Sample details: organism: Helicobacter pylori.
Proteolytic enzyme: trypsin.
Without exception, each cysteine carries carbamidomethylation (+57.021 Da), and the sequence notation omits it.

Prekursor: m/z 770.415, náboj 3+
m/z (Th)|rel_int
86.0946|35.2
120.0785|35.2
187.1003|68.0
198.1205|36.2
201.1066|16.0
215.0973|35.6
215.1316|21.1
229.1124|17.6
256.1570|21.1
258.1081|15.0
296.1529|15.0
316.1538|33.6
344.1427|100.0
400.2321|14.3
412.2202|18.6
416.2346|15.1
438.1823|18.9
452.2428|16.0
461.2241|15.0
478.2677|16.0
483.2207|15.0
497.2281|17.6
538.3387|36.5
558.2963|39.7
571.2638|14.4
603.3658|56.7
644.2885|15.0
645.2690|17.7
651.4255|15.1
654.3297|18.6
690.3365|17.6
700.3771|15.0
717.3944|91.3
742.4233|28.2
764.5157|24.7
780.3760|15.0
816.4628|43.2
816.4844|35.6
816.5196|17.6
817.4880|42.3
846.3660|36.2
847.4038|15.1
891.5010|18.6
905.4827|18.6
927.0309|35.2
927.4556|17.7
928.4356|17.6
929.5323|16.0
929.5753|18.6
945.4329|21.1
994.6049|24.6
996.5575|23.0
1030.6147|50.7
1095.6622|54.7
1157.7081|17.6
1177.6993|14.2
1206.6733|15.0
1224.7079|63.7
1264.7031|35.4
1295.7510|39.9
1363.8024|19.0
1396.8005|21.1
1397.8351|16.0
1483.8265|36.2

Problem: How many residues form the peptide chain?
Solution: The peptide has 21 residues.

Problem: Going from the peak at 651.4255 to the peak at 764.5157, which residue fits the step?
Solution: gap=113.0902; residue=leucine or isoleucine (L/I); residue mass=113.0841

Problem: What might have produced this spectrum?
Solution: DVEIAAINSTAETETLLHLIR, probability 99%

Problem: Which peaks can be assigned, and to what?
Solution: 86.0946 is imm(L/I); 316.1538 is a3; 344.1427 is b3; 538.3387 is y4; 651.4255 is y5; 742.4233 is y13++; 764.5157 is y6; 891.5010 is y16++; 927.0309 is y17++; 994.6049 is y8; 1095.6622 is y9; 1206.6733 is y10-H2O; 1224.7079 is y10; 1295.7510 is y11; 1396.8005 is y12; 1483.8265 is y13

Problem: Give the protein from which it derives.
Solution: Type I glyceraldehyde-3-phosphate dehydrogenase (gap, A0AAE7P599, Helicobacter pylori), residues 26 to 46.

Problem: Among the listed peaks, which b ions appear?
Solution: b3.

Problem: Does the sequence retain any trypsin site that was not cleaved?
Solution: No missed cleavages.